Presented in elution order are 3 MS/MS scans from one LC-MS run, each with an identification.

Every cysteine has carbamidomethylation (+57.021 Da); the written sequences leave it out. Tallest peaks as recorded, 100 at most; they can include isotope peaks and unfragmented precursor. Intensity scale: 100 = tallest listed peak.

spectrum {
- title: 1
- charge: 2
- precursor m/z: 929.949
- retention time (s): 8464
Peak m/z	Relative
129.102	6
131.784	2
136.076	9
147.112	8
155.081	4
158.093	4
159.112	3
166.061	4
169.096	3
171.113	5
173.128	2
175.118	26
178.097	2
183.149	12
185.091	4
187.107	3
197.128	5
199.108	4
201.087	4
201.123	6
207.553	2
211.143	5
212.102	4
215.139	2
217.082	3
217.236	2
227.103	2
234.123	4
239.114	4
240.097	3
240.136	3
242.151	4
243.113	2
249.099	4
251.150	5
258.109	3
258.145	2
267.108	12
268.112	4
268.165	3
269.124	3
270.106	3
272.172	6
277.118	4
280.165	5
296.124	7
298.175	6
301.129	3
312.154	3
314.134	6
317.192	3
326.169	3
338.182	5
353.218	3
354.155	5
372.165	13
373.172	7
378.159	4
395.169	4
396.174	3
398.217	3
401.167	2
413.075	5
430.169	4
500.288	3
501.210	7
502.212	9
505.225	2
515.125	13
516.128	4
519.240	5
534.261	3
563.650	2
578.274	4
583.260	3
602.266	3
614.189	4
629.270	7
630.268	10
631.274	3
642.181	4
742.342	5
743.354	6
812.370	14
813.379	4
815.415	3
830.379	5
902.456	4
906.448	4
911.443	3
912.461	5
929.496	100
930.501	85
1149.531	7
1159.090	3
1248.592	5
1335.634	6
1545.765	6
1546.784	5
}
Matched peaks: y1 at 175.118, y11 at 1149.531, b3-H2O at 296.124, y13 at 1335.634, y15 at 1545.765, b3 at 314.134, y12 at 1248.592, a2 at 171.113, y1-NH3 at 158.093, b2 at 199.108, y9 at 906.448, y5 at 534.261
Best hit: PTDPLSVENGAIMSNASR (0.90)
Mods: none
Formula: C76H127N23O29S
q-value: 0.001

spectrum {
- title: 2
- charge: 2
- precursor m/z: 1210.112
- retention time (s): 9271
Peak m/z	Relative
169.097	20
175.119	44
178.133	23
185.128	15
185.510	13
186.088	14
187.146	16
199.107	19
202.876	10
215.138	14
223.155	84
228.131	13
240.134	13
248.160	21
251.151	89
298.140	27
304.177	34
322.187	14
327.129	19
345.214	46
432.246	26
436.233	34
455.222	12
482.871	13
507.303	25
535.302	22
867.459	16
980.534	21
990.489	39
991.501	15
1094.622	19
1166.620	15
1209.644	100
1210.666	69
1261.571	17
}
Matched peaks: b2 at 251.151, a2 at 223.155, y3 at 345.214, y9 at 990.489, b3-H2O at 304.177, b4 at 436.233, int PEA at 298.140, y4 at 432.246, a5 at 507.303, b5 at 535.302, b9 at 980.534, y2 at 248.160, int TP at 199.107, b8 at 867.459, int LA at 185.128, y9 iso1 at 991.501, int AN at 186.088, b3 at 322.187
Best hit: HLANVFQGLLM(+15.99)STPEAFNSPTK with an M+1 precursor (0.90)
Mods: oxidation on M11
Formula: C108H168N28O33S
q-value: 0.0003

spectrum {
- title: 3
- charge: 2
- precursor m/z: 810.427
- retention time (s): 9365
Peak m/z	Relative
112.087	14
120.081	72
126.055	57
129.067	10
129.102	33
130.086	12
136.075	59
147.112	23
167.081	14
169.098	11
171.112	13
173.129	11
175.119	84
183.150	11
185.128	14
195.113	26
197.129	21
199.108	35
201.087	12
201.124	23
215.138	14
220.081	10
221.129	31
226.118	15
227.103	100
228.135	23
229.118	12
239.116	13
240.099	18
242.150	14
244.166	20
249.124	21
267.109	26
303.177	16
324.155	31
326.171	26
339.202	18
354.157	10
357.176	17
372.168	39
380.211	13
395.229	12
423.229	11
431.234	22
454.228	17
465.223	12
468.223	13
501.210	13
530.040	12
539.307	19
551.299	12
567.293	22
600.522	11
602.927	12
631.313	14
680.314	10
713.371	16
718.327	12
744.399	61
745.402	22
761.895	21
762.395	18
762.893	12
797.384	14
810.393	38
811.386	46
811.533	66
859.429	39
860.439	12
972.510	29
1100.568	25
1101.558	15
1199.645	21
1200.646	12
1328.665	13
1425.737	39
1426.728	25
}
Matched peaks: y1 at 175.119, y6 at 744.399, y7 at 859.429, y12 at 1425.737, int PPE at 324.155, y8 at 972.510, int PEV at 326.171, b2 at 195.113, y9 at 1100.568, y12 iso1 at 1426.728, y3 at 431.234, y6 iso1 at 745.402, y13++ at 761.895, y10 at 1199.645, y13++ iso1 at 762.395, int PEVQ at 454.228, int EVQ at 357.176, y12++ at 713.371, y2 at 303.177, y5 at 631.313, imm(R-NH3) at 112.087, y11 at 1328.665, y10 iso1 at 1200.646, y7 iso1 at 860.439, y13++ iso2 at 762.893
Best hit: PPPEVQIDLAEQQR (0.99)
Mods: none
Formula: C70H114N20O24
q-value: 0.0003
Source protein: GTP-binding nuclear protein (CHLRE_03g191050v5, A8IRX5)

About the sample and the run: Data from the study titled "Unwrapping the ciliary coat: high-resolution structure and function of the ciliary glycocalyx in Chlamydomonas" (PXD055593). Biological source: Chlamydomonas reinhardtii. The study characterises the ciliary glycocalyx of Chlamydomonas reinhardtii, whose main component is the mucin-like glycoprotein FMG1B, using cryo-EM, cryo-ET and proteomics, and compares wild type with fmg1b and fmg1a-fmg1b mutants. The runs deposited here are in-source CID LC-MS/MS analyses of isolated cilia from the wild-type strain, used to identify N-glycosites of FMG1B. Recorded for this sample: strain: M32; genotype: wild type; material: isolated cilia. Digestion enzyme: trypsin. The instrument was Q Exactive HF, and the fragmentation method was HCD.